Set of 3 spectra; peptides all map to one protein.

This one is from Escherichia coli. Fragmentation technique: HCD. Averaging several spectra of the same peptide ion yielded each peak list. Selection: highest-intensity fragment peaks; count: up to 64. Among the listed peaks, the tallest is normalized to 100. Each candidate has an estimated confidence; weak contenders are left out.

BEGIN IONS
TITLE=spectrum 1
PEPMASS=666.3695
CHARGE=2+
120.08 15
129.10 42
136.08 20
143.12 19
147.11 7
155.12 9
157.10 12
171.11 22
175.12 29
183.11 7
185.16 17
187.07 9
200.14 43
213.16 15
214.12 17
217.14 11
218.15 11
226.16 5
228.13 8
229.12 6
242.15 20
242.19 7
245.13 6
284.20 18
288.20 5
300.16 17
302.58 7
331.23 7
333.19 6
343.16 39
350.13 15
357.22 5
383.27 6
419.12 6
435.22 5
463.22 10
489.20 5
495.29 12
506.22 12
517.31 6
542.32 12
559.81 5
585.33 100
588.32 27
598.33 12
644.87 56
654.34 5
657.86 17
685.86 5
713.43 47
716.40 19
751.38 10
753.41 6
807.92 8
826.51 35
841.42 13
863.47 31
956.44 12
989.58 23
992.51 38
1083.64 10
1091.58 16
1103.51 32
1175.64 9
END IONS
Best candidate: [Carbamyl]-LGEYLKPLAER, probability 99%
Assigned peaks: 129.10 = a1, 136.08 = immonium Y, 157.10 = b1, 175.12 = y1, 187.07 = GE internal, 214.12 = b2, 226.16 = KP internal, 242.19 = LK internal, 343.16 = b3, 350.13 = GEY internal, 357.22 = y6^2, 463.22 = GEYL internal, 495.29 = y8^2, 506.22 = b4, 559.81 = y9^2, 585.33 = y5, 588.32 = y10^2, 657.86 = precursor-NH3^2, 713.43 = y6, 826.51 = y7, 989.58 = y8, 1175.64 = y10

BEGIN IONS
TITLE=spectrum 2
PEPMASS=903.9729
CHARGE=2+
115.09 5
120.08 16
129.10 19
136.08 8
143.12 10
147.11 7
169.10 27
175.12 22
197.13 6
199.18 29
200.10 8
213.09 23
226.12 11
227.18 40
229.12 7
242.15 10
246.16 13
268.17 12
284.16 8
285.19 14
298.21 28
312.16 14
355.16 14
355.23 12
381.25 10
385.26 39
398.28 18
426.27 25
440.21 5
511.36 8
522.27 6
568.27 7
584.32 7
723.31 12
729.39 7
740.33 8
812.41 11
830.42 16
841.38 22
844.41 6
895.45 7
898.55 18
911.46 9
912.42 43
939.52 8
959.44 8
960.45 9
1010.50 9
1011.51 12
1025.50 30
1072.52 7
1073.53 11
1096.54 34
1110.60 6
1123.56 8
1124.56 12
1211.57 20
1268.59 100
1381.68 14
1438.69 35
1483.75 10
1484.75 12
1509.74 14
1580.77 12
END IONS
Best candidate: LLAAGIGDALATW[Dioxidation]FEAR, probability 99%
Assigned peaks: 120.08 = immonium F, 175.12 = y1, 199.18 = a2, 200.10 = AAG internal, 227.18 = b2, 242.15 = AGI internal, 246.16 = y2, 298.21 = b3, 398.28 = a5, 426.27 = b5, 522.27 = y4, 723.31 = y5-NH3, 740.33 = y5, 841.38 = y6, 895.45 = precursor-NH3^2, 912.42 = y7, 1025.50 = y8, 1096.54 = y9, 1211.57 = y10, 1268.59 = y11, 1381.68 = y12, 1438.69 = y13, 1509.74 = y14, 1580.77 = y15

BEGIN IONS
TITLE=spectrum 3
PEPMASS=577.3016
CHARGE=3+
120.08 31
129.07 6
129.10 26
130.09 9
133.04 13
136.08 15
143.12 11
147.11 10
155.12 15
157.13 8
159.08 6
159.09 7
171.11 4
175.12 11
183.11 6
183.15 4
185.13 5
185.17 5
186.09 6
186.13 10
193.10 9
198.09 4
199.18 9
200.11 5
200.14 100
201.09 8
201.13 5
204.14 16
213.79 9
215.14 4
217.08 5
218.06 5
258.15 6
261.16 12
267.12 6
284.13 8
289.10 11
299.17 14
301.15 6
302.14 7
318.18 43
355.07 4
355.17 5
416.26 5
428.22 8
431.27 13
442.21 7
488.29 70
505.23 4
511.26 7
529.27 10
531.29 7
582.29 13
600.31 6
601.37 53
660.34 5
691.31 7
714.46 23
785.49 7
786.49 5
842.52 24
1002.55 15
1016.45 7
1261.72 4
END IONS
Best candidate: [Carbamidomethyl]-GIAETAQC[Carbamidomethyl]GAILGIGGGK, probability 95%
Assigned peaks: 129.07 = GA internal, 129.10 = y1-H2O, 130.09 = y1-NH3, 133.04 = immonium C(cam), 143.12 = LG-CO internal, 147.11 = y1, 157.13 = IA-CO internal, 171.11 = LG internal, 185.13 = IA internal, 186.13 = y2-H2O, 200.11 = AQ internal, 200.14 = a2, 201.09 = AE internal, 204.14 = y2, 218.06 = C[Carbamidomethyl]G internal, 261.16 = y3, 284.13 = AET-H2O internal, 289.10 = QC[Carbamidomethyl] internal, 299.17 = b3, 301.15 = y4-NH3, 302.14 = AET internal, 318.18 = y4, 428.22 = b4, 431.27 = y5, 488.29 = y6, 511.26 = b5-H2O, 529.27 = b5, 582.29 = b6-H2O, 600.31 = b6, 601.37 = y7, 714.46 = y8, 785.49 = y9, 786.49 = y9 M+1, 842.52 = y10, 1002.55 = y11, 1016.45 = b10

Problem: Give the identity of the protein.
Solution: Glycerol dehydrogenase (gldA, P0A9S5).

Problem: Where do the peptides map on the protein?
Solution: LGEYLKPLAER (21-31), GIAETAQCGAILGIGGGK (78-95), LLAAGIGDALATWFEAR (164-180).

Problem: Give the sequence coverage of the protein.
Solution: They account for 46 of the protein's 367 residues (13%).